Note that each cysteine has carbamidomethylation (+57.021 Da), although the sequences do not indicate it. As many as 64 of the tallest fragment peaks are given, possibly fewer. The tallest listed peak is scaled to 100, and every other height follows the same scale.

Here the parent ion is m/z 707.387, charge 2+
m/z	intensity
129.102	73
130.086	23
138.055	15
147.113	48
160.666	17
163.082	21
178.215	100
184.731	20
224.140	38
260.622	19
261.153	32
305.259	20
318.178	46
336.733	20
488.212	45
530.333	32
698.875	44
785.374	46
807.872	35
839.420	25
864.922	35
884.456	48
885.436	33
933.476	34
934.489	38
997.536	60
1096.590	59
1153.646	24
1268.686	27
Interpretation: RTDDTPVVLVGNK, 99%
Formula: C60H104N18O21; Calculated monoisotopic mass: 1412.7623 Da; Backbone bonds with an ion: 7 of 12; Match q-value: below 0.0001; From protein: GTP-binding protein Rit1 (RIT1, Q92963); Location: 123-135; Species: Homo sapiens; Observed mass: 1412.759 Da; Stretches of unproven order: R1-D4, T5-V7
Peak identities: y1-H2O 129.102 | y1-NH3 130.086 | y1 147.113 | y2 261.153 | y3 318.178 | b4 488.212 | y5 530.333 | p-NH3++ 698.875 | b7 785.374 | b8 884.456 | b9 997.536 | b10 1096.590

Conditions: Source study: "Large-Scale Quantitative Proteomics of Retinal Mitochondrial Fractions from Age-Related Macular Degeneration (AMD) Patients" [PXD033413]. Sample source (organism): Homo sapiens. Recorded for this sample: material: retinal pigment epithelium, organelle-enriched fraction; clinical group: no AMD (Minnesota Grading System stage 1). For digestion, trypsin was used. Which instrument? Orbitrap Fusion Lumos.